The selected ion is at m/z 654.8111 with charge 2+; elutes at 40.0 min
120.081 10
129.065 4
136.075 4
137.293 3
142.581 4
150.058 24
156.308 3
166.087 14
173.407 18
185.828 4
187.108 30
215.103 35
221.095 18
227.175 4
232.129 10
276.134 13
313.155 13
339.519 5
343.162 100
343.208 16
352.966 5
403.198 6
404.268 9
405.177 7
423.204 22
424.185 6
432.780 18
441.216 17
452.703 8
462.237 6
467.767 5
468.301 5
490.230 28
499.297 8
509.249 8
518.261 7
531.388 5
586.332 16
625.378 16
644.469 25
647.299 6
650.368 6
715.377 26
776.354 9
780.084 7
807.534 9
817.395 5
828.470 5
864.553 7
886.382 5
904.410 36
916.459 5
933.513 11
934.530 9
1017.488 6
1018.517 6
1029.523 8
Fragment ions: Imm-F 120.081; y1 150.058; y2 221.095; b2 276.134; b3 405.177; b4 518.261; b5 647.299; b7 904.410; b8 1017.488
ID: FQELEEQLAAM
Certainty: very strong, 99%
Chemical formula: C57H89N13O20S; Theoretical neutral mass: 1307.6068 Da; Bond coverage: 8 of 10; From protein: DNA-directed RNA polymerase subunit beta' (rpoC, A0A0D8FX28); Protein positions: 181-191; Specificity: one end was not made by the enzyme

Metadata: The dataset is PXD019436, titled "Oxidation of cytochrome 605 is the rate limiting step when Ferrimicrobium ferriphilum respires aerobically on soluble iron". Taxonomy: Ferrimicrobium acidiphilum DSM 19497. Recorded for this sample: strain: DSM 19497; material: cells. Enzyme: trypsin. Instrument and fragmentation method: Orbitrap Fusion, HCD.